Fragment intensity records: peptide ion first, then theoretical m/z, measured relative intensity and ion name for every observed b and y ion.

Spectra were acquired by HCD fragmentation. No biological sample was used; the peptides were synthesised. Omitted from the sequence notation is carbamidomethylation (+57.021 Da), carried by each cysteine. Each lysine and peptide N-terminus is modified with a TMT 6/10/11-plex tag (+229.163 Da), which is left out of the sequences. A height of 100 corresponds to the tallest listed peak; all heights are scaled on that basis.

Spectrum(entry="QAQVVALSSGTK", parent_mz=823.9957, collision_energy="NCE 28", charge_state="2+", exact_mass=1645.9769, masses=np.array([358.229,429.266,557.324,621.377,656.393,708.409,755.461,821.493,826.498,892.530,939.582,991.599,1289.763]), heights=np.array([100,50,100,50,100,100,100,50,100,100,50,100,50]), annotation=["b1","b2","b3","y4","b4","y5","b5","y6","b6","y7","b7","y8","y11"])

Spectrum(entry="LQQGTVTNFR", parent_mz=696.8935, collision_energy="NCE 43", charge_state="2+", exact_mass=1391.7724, masses=np.array([175.119,322.187,343.254,436.230,471.313,537.278,599.371,636.346,656.393,737.394,757.441,794.416,856.509,922.474,957.557,1050.533,1071.600]), heights=np.array([100,28,93,15,76,17,34,13,40,6,55,18,13,14,6,20,4]), annotation=["y1","y2","b1","y3","b2","y4","b3","y5","b4","y6","b5","y7","b6","y8","b7","y9","b8"])

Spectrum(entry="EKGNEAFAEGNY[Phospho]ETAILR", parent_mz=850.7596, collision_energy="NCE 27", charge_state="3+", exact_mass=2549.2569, masses=np.array([175.119,288.203,358.739,359.213,401.287,444.271,472.324,508.792,544.311,558.758,573.372,617.845,623.279,653.364,658.798,702.414,717.885,732.332,746.396,803.417,924.932,945.444,989.453,1039.977,1059.487,1075.496,1087.615,1116.509,1132.038,1188.580,1234.683,1245.551,1463.657,1534.694]), heights=np.array([22,16,5,4,10,9,4,34,51,5,11,67,6,66,5,7,100,4,15,13,5,6,11,3,7,9,5,36,10,11,5,11,7,5]), annotation=["y1","y2","b2²⁺","b1","y3","b4²⁺","y4","b5²⁺","b6²⁺","y9²⁺","y5","b7²⁺","y10²⁺","b8²⁺","y11²⁺","y6","b9²⁺","y12²⁺","b10²⁺","b11²⁺","b12²⁺","y7","b13²⁺","b14²⁺","y8","b15²⁺","b6","y9","b16²⁺","b17²⁺","b7","y10","y12","y13"])

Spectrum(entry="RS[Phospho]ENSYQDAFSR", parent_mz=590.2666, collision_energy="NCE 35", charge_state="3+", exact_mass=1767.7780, masses=np.array([175.119,193.639,262.151,277.138,341.660,386.271,398.681,409.219,442.197,480.257,523.729,553.270,587.758,595.283,645.272,680.790,723.342,797.840,886.405,973.437,1087.480,1216.523]), heights=np.array([40,16,13,34,10,5,36,15,18,100,6,2,24,61,42,11,48,3,23,15,7,7]), annotation=["y1","b1²⁺","y2","b2²⁺","b3²⁺","b1","b4²⁺","y3","b5²⁺","y4","b6²⁺","b2","b7²⁺","y5","b8²⁺","b9²⁺","y6","b11²⁺","y7","y8","y9","y10"])